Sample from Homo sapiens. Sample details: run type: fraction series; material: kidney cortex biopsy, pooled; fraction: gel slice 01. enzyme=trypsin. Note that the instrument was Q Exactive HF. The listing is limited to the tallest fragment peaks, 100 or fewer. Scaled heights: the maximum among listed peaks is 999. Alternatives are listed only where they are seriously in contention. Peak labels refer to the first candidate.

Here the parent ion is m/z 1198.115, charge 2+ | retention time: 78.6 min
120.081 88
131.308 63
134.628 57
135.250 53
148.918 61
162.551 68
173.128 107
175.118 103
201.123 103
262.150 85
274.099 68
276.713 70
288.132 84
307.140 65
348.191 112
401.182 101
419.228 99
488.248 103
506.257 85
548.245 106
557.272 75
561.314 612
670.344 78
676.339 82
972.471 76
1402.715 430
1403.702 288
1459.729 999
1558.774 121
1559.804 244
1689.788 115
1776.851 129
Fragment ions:
175.118 → y1 +R
262.150 → y2 +S
561.314 → y4 +WI
676.339 → y5 +D
1402.715 → y12
1459.729 → y13 +G
201.123 → b2 +TV
348.191 → b3 +F
419.228 → b4 +A
506.257 → b5 +S
488.248 → b5-H2O
173.128 → a2
120.081 → Imm-F
Likeliest peptide: TVFASISMVGPSMNLALDWISR (confidence 0.99)
Chemical formula: C107H171N27O31S2
Calculated monoisotopic mass: 2394.2076 Da
Intensity explained: 61%
Bond coverage: 10 of 21
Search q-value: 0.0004
Protein: Low-density lipoprotein receptor-related protein 2 (LRP2, P98164)
Organism: Homo sapiens
Order taken from the database: T1-V2, I6-V9, P11-L17, W19-I20